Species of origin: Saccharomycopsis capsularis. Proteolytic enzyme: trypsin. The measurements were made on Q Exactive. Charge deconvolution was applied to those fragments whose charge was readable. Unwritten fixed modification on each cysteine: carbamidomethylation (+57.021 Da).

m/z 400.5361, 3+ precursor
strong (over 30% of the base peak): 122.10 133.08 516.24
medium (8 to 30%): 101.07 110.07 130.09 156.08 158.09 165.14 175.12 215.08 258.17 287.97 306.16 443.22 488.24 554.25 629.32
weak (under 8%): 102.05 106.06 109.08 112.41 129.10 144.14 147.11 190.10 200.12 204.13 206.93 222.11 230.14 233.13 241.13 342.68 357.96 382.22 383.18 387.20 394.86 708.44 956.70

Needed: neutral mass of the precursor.
Mass (neutral) 1198.586 Da, computed as (m/z − 1.00728) × 3.

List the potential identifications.
TREEIQHMR (high, 99%)

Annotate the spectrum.
175.12: y1 +R
306.16: y2 +M
443.22: y3 +H
222.11: y3^2+
342.68: y5^2+ +IQ
387.20: b3 +TRE
516.24: b4 +E
629.32: b5 +I
158.09: y1-NH3
554.25: y4-NH3
241.13: b2-NH3
488.24: a4
394.86: p-NH3^3+
101.07: immonium Q
102.05: immonium E
110.07: immonium H

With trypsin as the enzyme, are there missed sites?
It contains 1, located after R2.

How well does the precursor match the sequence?
The calculated m/z is 400.5365, so the error is -1.0 ppm.